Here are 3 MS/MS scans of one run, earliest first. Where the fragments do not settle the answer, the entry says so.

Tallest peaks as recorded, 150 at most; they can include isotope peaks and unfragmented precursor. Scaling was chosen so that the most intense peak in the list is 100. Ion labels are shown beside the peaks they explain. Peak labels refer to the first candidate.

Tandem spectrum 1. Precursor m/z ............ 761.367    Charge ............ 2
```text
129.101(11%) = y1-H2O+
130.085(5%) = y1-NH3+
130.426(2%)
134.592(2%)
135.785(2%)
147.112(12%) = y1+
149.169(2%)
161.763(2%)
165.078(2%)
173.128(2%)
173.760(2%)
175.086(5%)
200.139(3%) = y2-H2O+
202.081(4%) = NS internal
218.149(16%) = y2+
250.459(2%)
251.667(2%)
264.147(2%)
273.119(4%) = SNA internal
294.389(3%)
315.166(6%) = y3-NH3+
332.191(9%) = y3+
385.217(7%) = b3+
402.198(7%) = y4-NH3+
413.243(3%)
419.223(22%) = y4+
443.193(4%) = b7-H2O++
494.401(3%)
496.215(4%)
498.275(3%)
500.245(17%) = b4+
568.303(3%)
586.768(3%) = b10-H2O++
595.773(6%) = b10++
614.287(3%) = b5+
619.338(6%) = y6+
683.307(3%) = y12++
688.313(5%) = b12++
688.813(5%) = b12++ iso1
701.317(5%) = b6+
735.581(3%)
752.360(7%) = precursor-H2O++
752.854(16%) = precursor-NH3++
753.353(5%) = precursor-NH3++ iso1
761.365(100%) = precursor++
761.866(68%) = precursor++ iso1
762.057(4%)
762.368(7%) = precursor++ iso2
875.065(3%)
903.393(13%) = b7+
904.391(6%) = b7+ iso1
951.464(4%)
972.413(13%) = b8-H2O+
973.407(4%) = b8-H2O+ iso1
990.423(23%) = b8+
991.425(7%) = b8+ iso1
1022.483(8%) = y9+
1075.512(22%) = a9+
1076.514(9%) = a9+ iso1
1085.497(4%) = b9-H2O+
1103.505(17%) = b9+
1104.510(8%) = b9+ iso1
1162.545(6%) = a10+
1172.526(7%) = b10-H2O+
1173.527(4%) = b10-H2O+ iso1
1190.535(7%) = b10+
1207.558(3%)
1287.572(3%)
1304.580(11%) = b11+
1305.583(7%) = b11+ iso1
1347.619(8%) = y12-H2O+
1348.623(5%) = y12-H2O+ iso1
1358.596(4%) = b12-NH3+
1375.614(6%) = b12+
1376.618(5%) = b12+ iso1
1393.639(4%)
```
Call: RLDDNSW(ox)SISNAK [fairly confident, 90%]
Modified residues: oxidation on W7
Theoretical neutral mass: 1520.7219 Da
Intensity explained: 89%

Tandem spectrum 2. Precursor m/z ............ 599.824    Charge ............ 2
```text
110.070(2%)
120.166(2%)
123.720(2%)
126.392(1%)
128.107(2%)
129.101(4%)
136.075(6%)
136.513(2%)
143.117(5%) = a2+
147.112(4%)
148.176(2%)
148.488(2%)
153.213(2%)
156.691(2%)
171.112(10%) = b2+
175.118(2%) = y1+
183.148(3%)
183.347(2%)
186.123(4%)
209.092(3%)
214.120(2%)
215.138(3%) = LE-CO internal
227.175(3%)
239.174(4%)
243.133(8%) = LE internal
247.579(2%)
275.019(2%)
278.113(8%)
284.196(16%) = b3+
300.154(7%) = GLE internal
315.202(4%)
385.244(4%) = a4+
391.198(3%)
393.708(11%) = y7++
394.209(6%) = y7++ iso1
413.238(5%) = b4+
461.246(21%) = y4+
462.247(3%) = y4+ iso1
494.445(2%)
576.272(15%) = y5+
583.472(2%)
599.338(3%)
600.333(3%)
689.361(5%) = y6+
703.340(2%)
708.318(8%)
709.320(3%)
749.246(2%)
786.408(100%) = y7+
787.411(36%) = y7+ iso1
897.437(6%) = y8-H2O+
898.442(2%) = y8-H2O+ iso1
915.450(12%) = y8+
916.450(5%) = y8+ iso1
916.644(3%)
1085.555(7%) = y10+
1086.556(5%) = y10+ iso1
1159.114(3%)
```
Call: LGLEPIN(deam)GTQR [confident, 99%]
Modified residues: deamidation on N7
Theoretical neutral mass: 1197.6354 Da
Intensity explained: 74%

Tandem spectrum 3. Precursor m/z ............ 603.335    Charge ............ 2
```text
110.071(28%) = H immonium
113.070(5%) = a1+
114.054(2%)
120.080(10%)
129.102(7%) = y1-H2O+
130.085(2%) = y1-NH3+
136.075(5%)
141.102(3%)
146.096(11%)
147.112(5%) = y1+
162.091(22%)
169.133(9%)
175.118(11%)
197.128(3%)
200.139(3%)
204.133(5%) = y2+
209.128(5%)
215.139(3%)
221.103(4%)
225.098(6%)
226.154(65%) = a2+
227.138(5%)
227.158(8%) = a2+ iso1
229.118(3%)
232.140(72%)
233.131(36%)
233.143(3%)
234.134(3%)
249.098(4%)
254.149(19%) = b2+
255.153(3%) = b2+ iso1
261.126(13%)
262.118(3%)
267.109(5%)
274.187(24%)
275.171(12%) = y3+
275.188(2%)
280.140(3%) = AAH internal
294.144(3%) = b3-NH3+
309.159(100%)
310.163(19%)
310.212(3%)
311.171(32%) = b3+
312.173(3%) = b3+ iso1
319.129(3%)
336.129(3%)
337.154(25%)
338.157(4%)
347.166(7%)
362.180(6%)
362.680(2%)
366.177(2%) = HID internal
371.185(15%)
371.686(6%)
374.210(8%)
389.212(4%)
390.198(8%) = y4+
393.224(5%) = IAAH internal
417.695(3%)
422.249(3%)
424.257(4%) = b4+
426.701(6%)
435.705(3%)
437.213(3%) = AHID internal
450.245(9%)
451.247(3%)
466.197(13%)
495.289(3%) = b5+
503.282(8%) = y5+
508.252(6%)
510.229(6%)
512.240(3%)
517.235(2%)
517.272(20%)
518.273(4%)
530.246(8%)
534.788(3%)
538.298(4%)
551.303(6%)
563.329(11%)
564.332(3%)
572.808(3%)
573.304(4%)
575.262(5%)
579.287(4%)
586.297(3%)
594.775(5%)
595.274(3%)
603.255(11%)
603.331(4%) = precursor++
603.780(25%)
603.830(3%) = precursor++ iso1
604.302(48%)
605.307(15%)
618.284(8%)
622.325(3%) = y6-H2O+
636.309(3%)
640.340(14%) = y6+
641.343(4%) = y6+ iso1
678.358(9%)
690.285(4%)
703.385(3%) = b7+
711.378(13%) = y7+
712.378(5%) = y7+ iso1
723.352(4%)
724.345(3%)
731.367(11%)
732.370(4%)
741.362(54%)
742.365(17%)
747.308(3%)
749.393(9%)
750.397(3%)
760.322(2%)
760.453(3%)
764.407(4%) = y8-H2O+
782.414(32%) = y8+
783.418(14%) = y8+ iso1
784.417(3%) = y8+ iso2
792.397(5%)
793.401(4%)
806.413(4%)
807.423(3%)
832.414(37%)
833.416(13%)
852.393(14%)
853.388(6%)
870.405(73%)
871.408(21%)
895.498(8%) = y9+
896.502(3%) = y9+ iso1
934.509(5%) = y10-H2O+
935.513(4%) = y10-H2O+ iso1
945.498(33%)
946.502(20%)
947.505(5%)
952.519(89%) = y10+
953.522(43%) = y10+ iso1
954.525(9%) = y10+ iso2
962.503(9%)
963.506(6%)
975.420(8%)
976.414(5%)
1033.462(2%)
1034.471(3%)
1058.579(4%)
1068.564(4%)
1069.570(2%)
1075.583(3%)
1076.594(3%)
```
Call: (+26)-NIGIAAHIDAGK [leaning, 80%]

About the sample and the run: Sample organism: Flavobacterium johnsoniae UW101. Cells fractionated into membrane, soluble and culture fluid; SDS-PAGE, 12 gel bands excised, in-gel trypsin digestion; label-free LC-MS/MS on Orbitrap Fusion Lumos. Recorded for this sample: strain: UW101; extract: SDS-PAGE gel bands, trypsin digest. Digestion enzyme: trypsin. Instrument: Orbitrap Fusion Lumos.